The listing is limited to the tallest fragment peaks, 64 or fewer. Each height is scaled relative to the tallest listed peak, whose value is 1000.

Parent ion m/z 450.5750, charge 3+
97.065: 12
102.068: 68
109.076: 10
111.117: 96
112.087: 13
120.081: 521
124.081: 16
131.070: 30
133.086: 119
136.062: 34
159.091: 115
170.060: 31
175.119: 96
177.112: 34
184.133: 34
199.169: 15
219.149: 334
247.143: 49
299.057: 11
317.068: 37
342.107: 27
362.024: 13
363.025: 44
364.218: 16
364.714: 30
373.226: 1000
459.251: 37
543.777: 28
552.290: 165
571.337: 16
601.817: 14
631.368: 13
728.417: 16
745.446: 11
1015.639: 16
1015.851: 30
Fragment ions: 112.087: immonium R-NH3, 120.081: immonium F, 159.091: immonium W, 175.119: y1+, 219.149: a2+, 247.143: b2+, 364.714: y6-NH3++, 373.226: y6++, 459.251: y8++, 543.777: y9-NH3++, 552.290: y9++, 571.337: PGIFR internal, 631.368: y5-NH3+, 728.417: y6-NH3+, 745.446: y6+
Hits: {"FVWGDPGIFRR": "confident, 99%"}
Calculated monoisotopic mass: 1348.7040 Da | Precursor mass error: -0.6 ppm | Cleavages seen: 4 of 10 | Organism: Caulobacter vibrioides | Neutral mass: 1348.703 Da

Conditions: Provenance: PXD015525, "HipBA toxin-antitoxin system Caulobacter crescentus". Taxonomy: Caulobacter vibrioides NA1000. Experimental condition: strain: NA1000; material: cells; genotype: wild type; time: exponential phase; medium: PYE; extract: SCX fraction, IMAC phosphopeptide enrichment. Digestion was done with trypsin. Spectra were recorded on Q Exactive using HCD fragmentation.